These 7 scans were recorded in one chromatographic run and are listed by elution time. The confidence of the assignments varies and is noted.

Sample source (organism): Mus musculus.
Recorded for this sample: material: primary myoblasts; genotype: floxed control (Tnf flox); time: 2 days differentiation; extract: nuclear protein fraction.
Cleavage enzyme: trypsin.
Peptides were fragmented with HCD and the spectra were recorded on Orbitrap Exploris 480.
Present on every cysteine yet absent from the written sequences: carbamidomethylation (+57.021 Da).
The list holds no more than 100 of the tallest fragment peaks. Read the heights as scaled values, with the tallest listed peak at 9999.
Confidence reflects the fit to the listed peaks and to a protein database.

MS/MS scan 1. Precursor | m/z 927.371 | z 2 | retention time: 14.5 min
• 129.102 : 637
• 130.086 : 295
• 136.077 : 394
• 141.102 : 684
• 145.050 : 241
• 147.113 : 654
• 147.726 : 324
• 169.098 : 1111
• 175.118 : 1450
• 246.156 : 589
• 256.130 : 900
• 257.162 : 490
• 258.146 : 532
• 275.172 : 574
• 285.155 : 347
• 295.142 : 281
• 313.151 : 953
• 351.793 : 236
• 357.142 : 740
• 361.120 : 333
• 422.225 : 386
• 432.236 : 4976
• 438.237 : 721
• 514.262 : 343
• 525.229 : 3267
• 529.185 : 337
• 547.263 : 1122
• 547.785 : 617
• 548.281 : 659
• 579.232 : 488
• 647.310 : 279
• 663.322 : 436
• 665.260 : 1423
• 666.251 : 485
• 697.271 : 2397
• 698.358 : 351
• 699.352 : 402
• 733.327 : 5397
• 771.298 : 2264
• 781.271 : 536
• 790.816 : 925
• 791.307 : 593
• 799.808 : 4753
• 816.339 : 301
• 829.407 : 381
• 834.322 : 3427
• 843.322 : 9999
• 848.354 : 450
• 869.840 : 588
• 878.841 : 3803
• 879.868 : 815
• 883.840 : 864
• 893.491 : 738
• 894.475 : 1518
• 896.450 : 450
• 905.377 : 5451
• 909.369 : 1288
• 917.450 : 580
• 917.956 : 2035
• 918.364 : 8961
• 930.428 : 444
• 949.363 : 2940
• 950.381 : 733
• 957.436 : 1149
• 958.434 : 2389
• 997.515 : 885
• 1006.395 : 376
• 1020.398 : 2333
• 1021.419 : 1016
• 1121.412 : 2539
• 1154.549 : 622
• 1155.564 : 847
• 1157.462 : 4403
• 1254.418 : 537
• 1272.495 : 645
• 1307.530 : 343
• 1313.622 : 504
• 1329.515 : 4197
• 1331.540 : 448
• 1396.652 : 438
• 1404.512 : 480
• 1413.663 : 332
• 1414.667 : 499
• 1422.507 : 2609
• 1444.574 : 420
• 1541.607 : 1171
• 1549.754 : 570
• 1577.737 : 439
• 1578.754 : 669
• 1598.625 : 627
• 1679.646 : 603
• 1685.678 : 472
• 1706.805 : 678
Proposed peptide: PASGPDGDHDGDGEDWAR
Certainty: 99%
Other contenders: n/a
Protein match: Endoplasmic reticulum protein SC65 (P3h4, Q8K2B0)
Peak labels: 141.102 [a2]; 169.098 [b2]; 175.118 [y1]; 246.156 [y2]; 256.130 [b3]; 285.155 [a4]; 295.142 [b4-H2O]; 313.151 [b4]; 357.142 [int(SGPD)]; 432.236 [y3]; 525.229 [b6]; 547.263 [y4]; 579.232 [y10++]; 665.260 [y12++]; 697.271 [b8]; 733.327 [y6]; 771.298 [y14++]; 790.816 [y15-H2O++]; 791.307 [y15-NH3++]; 799.808 [y15++]; 816.339 [b9-H2O]; 843.322 [y16++]; 848.354 [y7]; 869.840 [y17-H2O++]; 878.841 [y17++]; 905.377 [y8]; 918.364 [precursor-H2O++]; 949.363 [b10]; 1006.395 [b11]; 1020.398 [y9]; 1121.412 [b12]; 1157.462 [y10]; 1272.495 [y11]; 1329.515 [y12]; 1404.512 [b15-H2O]; 1422.507 [b15]; 1541.607 [y14]; 1598.625 [y15]; 1679.646 [b17]

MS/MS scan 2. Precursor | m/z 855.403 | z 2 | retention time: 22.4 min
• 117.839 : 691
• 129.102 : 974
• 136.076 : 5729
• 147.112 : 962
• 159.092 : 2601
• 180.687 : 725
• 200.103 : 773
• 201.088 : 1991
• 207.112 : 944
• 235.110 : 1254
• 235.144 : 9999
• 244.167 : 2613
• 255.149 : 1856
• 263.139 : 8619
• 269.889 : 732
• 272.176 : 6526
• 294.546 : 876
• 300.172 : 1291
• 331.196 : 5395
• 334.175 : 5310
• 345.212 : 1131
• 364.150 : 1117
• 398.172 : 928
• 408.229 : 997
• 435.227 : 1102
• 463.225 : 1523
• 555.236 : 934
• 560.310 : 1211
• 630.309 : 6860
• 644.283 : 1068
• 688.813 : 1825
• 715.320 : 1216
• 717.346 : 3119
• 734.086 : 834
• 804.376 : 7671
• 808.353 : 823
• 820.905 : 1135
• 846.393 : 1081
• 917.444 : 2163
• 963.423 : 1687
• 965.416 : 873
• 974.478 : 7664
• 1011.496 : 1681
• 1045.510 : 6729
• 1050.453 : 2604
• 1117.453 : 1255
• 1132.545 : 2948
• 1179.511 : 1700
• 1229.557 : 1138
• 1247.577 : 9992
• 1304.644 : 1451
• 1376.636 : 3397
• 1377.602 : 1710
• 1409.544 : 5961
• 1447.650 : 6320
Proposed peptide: VYAEN(+0.98)SAGLSSPSDPSK
Certainty: 99%
Other contenders: n/a
Protein match: Titin (Ttn, A2ASS6)
Peak labels: 129.102 [y1-H2O]; 136.076 [immonium Y]; 147.112 [y1]; 201.088 [int(AE)]; 235.144 [a2]; 263.139 [b2]; 331.196 [y3]; 334.175 [b3]; 364.150 [int(YAE)]; 463.225 [b4]; 630.309 [y6]; 688.813 [y14++]; 715.320 [y15-H2O++]; 717.346 [y7]; 804.376 [y8]; 846.393 [precursor-H2O++]; 917.444 [y9]; 974.478 [y10]; 1045.510 [y11]; 1132.545 [y12]; 1229.557 [y13-H2O]; 1247.577 [y13]; 1376.636 [y14]; 1447.650 [y15]

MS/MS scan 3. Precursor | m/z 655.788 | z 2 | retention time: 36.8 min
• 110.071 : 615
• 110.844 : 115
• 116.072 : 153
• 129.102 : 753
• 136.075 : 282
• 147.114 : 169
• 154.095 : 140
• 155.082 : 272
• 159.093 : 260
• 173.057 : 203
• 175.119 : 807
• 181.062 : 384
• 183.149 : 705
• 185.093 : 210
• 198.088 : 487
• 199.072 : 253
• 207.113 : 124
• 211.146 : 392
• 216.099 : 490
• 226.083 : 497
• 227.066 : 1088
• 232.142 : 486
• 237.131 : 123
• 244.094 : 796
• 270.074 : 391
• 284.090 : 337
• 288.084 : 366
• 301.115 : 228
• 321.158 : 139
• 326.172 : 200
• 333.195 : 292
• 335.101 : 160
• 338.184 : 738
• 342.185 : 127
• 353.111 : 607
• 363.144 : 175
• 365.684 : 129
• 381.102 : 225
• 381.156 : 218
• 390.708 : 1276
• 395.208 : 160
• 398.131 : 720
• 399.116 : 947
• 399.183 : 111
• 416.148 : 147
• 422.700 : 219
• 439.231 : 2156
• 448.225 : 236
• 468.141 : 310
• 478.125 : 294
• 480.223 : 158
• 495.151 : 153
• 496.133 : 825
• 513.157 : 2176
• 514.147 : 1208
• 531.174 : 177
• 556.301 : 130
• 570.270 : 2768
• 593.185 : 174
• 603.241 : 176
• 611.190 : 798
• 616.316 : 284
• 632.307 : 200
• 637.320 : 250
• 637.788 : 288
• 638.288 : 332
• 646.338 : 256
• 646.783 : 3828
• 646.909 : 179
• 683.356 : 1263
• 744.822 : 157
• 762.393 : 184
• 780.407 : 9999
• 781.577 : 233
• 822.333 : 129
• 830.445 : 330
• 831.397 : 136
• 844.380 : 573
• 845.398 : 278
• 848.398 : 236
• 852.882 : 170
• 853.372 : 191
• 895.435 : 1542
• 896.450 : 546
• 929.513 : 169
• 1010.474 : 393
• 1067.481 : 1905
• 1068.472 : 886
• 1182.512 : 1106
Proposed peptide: QN(+0.98)GDDPLMTYR
Certainty: 99%
Other contenders: n/a
Protein match: Prelamin-A/C (Lmna, P48678)
Peak labels: 136.075 [immonium Y]; 173.057 [int(N(+0.98)G)]; 175.119 [y1]; 183.149 [int(PL-CO)]; 211.146 [int(PL)]; 216.099 [a2]; 226.083 [b2-H2O]; 227.066 [b2-NH3]; 244.094 [b2]; 284.090 [b3-NH3]; 288.084 [int(N(+0.98)GD)]; 301.115 [b3]; 321.158 [y2-NH3]; 326.172 [int(DPL)]; 338.184 [y2]; 342.185 [y5++]; 390.708 [y6++]; 398.131 [b4-H2O]; 399.116 [b4-NH3]; 416.148 [b4]; 439.231 [y3]; 448.225 [y7++]; 513.157 [b5-H2O]; 514.147 [b5-NH3]; 531.174 [b5]; 570.270 [y4]; 611.190 [b6-NH3]; 646.783 [precursor-H2O++]; 683.356 [y5]; 762.393 [y6-H2O]; 780.407 [y6]; 895.435 [y7]; 1010.474 [y8]; 1067.481 [y9]; 1182.512 [y10]

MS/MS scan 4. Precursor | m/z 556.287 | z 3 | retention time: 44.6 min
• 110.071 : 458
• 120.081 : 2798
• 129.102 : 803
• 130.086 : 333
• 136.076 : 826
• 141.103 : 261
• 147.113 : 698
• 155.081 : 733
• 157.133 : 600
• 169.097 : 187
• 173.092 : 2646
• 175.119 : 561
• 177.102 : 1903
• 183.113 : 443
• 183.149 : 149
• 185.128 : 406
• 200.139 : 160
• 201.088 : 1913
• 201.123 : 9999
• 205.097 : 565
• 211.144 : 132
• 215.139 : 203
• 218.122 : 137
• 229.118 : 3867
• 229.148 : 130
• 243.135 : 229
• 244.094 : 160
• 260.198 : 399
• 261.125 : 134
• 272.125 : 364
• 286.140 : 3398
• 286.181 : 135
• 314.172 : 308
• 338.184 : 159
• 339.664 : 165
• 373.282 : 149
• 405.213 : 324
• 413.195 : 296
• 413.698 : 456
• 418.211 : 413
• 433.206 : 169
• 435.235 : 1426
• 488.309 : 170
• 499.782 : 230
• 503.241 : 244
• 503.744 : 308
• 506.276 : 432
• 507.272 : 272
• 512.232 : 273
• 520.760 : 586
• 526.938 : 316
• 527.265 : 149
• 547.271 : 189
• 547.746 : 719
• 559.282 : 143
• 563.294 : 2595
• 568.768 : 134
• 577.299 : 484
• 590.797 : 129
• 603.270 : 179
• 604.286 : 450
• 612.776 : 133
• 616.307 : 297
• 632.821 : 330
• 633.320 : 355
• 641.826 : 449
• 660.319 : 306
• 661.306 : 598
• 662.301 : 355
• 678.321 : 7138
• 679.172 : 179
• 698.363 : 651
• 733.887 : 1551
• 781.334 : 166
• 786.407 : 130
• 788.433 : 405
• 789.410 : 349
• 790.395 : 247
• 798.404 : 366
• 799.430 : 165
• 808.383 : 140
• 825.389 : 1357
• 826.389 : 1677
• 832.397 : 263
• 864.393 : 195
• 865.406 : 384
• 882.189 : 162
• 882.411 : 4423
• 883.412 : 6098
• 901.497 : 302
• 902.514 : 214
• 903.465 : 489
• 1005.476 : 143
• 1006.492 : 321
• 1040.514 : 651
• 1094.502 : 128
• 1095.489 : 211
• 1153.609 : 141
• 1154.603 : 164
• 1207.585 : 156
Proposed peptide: AEALELHDYHDIIK
Certainty: 99%
Other contenders: n/a
Protein match: Bromodomain-containing protein 3 (Brd3, Q8K2F0)
Peak labels: 110.071 [immonium H]; 129.102 [y1-H2O]; 130.086 [y1-NH3]; 136.076 [immonium Y]; 147.113 [y1]; 173.092 [a2]; 201.088 [b2]; 260.198 [y2]; 272.125 [b3]; 373.282 [y3]; 488.309 [y4]; 520.760 [y8++]; 577.299 [y9++]; 632.821 [y10-H2O++]; 633.320 [y10-NH3++]; 641.826 [y10++]; 698.363 [y11++]; 733.887 [y12++]; 788.433 [y6]; 789.410 [y13-H2O++]; 798.404 [y13++]; 903.465 [y7]; 1040.514 [y8]; 1153.609 [y9]; 1154.603 [y9 iso1]

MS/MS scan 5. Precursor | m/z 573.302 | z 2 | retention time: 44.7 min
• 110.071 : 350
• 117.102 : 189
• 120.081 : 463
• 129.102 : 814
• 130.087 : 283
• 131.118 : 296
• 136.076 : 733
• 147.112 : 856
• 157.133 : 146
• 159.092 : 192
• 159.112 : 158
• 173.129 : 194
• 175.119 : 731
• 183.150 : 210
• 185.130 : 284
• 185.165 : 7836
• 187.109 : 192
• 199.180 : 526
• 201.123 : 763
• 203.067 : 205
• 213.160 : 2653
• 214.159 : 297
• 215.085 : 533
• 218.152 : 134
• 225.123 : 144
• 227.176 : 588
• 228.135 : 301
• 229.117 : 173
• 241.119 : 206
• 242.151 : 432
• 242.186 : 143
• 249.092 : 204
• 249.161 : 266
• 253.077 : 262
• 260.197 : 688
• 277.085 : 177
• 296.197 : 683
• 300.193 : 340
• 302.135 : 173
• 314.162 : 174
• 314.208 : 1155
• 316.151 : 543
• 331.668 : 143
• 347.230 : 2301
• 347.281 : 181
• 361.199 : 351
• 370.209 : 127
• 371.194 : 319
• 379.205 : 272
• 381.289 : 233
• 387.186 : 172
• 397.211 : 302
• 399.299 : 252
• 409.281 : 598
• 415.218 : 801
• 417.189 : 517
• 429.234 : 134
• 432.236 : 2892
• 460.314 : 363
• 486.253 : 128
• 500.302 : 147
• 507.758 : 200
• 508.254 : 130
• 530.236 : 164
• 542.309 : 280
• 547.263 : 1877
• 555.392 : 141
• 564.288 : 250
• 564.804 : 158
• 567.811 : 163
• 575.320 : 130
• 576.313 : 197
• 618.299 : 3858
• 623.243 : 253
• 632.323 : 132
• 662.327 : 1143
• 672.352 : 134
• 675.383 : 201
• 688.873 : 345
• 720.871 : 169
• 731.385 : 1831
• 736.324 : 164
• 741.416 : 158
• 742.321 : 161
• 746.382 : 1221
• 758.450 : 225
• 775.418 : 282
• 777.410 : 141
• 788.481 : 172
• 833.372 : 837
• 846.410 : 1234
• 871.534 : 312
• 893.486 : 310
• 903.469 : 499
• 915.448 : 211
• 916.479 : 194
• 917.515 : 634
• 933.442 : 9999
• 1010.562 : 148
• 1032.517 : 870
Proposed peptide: LVSDIAN(+0.98)AWR
Certainty: 99%
Other contenders: n/a
Protein match: Alpha-actinin-3 (Actn3, O88990)
Peak labels: 157.133 [int(IA-CO)]; 159.092 [immonium W]; 159.112 [int(VS-CO)]; 175.119 [y1]; 185.130 [int(IA)]; 185.165 [a2]; 187.109 [int(VS)]; 201.123 [int(DI-CO)]; 203.067 [int(SD)]; 213.160 [b2]; 229.117 [int(DI)]; 300.193 [b3]; 302.135 [int(VSD)]; 316.151 [int(SDI)]; 361.199 [y2]; 371.194 [int(IAN(+0.98)A)]; 387.186 [int(SDIA)]; 397.211 [b4-H2O]; 415.218 [b4]; 432.236 [y3]; 507.758 [y9-H2O++]; 530.236 [y4-NH3]; 547.263 [y4]; 618.299 [y5]; 731.385 [y6]; 846.410 [y7]; 933.442 [y8]; 1032.517 [y9]

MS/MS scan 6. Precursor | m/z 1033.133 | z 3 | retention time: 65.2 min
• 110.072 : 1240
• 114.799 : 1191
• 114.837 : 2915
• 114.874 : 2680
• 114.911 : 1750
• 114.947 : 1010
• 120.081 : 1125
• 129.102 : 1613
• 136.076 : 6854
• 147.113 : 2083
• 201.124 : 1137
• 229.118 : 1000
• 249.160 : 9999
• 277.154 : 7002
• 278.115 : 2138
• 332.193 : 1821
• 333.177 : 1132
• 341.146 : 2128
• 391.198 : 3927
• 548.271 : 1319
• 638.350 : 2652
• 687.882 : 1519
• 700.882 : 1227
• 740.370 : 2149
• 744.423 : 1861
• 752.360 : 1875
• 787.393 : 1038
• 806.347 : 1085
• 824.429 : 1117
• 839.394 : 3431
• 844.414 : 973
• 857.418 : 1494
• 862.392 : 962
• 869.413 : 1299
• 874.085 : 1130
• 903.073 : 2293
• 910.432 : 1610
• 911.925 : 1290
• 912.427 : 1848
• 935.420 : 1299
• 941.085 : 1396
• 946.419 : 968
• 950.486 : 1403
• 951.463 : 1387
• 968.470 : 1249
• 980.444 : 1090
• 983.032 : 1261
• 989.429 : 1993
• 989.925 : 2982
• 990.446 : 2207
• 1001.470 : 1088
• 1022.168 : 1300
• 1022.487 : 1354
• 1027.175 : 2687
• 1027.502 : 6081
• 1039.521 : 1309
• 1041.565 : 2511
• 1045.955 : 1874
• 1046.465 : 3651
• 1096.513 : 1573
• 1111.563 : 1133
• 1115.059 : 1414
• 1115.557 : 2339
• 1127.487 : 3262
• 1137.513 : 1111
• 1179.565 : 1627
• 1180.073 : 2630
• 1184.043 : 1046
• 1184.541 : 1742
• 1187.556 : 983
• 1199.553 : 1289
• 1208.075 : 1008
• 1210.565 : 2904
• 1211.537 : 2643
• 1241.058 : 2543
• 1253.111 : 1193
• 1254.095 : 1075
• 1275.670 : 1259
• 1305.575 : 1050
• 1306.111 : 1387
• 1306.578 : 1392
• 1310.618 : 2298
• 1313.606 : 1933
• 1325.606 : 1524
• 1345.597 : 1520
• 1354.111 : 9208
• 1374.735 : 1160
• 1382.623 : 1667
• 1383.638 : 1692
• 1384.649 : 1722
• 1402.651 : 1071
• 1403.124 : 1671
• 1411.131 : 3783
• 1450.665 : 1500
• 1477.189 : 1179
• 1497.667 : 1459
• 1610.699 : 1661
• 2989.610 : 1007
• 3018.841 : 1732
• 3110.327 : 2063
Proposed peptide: LYNPENIYLSEHGGGAGNN(+0.98)WASGFSQGEK
Certainty: 75%
Other contenders: LYNPENIYLSEHGGGAGN(+0.98)NWASGFSQGEK (20%)
The peaks do not settle the modification site.
Protein match: Tubulin gamma-1 chain (Tubg1, P83887)
Peak labels for the first candidate: 110.072 [immonium H]; 120.081 [immonium F]; 129.102 [y1-H2O]; 136.076 [immonium Y]; 147.113 [y1]; 201.124 [int(LS)]; 249.160 [a2]; 277.154 [b2]; 278.115 [int(YN)]; 333.177 [y3]; 341.146 [int(NPE)]; 391.198 [b3]; 548.271 [y5]; 752.360 [y7]; 839.394 [y8]; 844.414 [b7]; 903.073 [y26+++]; 910.432 [y9]; 935.420 [b18-NH3++]; 941.085 [y27+++]; 989.429 [y20++]; 989.925 [y20++ iso1]; 990.446 [b8-NH3]; 1001.470 [b19++]; 1045.955 [y21++]; 1046.465 [y21++ iso1]; 1096.513 [y10]; 1127.487 [y22++]; 1184.043 [y23++]; 1184.541 [y23++ iso1]; 1211.537 [y11]; 1241.058 [y24++]; 1305.575 [y25++]; 1345.597 [y26-NH3++]; 1354.111 [y26++]; 1382.623 [y13]; 1383.638 [y13 iso1]; 1384.649 [y13 iso2]; 1403.124 [b27-NH3++]; 1411.131 [y27++]

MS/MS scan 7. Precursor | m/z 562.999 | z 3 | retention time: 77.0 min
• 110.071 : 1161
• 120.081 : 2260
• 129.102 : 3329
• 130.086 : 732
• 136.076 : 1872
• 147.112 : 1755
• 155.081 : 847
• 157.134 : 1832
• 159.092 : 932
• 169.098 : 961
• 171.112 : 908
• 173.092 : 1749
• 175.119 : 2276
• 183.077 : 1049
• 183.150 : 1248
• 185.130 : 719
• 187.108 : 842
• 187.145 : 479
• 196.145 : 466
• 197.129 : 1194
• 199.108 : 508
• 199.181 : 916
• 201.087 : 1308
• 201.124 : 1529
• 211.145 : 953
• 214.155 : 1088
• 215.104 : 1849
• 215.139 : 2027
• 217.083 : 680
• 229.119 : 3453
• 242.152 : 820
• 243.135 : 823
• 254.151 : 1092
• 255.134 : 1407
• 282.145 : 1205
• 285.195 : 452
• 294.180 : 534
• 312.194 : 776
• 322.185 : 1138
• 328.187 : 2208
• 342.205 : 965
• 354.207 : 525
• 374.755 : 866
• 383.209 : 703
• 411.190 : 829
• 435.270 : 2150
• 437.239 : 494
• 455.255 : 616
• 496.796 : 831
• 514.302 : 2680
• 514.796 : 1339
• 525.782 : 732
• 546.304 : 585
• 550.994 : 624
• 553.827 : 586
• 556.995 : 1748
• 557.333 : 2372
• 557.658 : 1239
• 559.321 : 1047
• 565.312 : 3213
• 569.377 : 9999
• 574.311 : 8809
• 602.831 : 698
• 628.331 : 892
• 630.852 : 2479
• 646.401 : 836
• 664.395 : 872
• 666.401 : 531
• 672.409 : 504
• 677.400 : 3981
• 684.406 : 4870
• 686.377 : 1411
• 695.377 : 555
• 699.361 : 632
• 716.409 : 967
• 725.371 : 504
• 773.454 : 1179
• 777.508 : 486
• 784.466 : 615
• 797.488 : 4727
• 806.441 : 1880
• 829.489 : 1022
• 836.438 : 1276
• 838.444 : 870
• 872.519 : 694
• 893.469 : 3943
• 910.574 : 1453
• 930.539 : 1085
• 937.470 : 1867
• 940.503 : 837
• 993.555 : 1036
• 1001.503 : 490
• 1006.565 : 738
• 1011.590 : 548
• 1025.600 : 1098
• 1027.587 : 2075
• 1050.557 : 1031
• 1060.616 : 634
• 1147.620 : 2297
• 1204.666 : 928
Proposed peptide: QLLKPTLSEIELFR
Certainty: 99%
Other contenders: n/a
Protein match: U5 small nuclear ribonucleoprotein 200 kDa helicase (Snrnp200, Q6P4T2)
Peak labels: 120.081 [immonium F]; 175.119 [y1]; 214.155 [a2]; 242.152 [b2]; 294.180 [int(PTL-H2O)]; 312.194 [int(PTL)]; 322.185 [y2]; 435.270 [y3]; 496.796 [b9-H2O++]; 546.304 [y4-H2O]; 553.827 [b10-NH3++]; 556.995 [precursor-H2O+++]; 557.333 [precursor-NH3+++]; 602.831 [y10++]; 664.395 [b6-NH3]; 677.400 [y5]; 806.441 [y6]; 893.469 [y7]; 993.555 [b9-NH3]; 1006.565 [y8]; 1204.666 [y10]